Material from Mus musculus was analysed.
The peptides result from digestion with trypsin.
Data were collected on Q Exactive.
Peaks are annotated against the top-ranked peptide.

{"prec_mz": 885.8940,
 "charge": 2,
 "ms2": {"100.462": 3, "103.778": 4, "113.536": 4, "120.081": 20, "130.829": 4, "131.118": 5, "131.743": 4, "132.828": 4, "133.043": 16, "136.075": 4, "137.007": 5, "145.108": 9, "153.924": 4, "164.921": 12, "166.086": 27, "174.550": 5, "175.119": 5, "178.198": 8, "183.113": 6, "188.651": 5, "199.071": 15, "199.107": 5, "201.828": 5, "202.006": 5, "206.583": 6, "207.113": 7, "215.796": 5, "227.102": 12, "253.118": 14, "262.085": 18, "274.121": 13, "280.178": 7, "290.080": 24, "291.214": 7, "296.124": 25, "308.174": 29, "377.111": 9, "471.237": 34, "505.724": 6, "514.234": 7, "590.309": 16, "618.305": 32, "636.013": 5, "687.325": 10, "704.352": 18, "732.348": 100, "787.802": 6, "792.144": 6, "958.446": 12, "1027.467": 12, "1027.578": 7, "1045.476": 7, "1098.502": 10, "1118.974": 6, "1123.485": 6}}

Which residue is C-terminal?
It is phenylalanine (F).

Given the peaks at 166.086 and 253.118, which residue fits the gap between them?
A difference of 87.032 is observed; it matches serine (S), residue mass 87.032.

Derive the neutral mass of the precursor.
Computed: 1769.773 Da. Method: (m/z − 1.00728) × 2.

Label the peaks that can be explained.
732.348: b4 | 471.237: b2 | 618.305: b3 | 308.174: b1 | 166.086: y1 | 290.080: internal C(+57.02)E | 120.081: imm F | 262.085: internal C(+57.02)E-CO | 704.352: a4 | 133.043: imm C(cam) | 590.309: a3 | 253.118: y2 | 274.121: internal LC(+57.02) | 227.102: internal PE | 1027.467: b7-H2O | 958.446: b6 | 1098.502: b8-H2O | 377.111: internal C(+57.02)ES | 145.108: intact tag | 1045.476: b7 | 280.178: a1 | 199.107: internal PE-CO | 136.075: imm Y

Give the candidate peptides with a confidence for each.
(+144.10)-YYFNPESALC(+57.02)ESF, 99%

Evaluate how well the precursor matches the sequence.
+0.3 ppm, based on a calculated m/z of 885.8937.

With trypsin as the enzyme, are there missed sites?
No, none.

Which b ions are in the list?
b1, b2, b3, b4, b6 and b7.